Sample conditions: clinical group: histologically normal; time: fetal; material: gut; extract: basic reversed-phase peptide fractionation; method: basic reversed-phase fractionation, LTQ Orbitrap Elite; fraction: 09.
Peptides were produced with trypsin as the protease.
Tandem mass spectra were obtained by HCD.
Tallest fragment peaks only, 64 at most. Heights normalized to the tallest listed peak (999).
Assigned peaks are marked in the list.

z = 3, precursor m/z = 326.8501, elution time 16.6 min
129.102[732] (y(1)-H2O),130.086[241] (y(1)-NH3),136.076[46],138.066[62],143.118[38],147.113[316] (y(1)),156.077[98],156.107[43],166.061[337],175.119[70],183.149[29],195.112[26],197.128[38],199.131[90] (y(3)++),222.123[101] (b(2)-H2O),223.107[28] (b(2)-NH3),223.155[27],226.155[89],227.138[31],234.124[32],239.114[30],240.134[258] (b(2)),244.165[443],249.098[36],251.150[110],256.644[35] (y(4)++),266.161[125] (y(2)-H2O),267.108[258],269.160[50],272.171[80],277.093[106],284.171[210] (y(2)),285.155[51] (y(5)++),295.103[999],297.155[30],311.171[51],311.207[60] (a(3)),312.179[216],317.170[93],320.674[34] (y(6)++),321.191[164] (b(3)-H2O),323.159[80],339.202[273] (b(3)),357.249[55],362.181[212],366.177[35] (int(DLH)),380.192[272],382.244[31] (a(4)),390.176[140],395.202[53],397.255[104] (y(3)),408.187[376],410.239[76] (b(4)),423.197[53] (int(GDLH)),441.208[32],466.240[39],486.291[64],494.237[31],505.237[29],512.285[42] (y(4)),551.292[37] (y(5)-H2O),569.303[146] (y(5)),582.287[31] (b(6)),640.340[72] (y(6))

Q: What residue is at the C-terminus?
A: Lysine, written K.

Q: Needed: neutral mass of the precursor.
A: The expression (m/z − 1.00728) × 3 evaluates to 977.528 Da.

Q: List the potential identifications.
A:
1. [Gln->pyro-Glu]-QKVAGDLHK 99%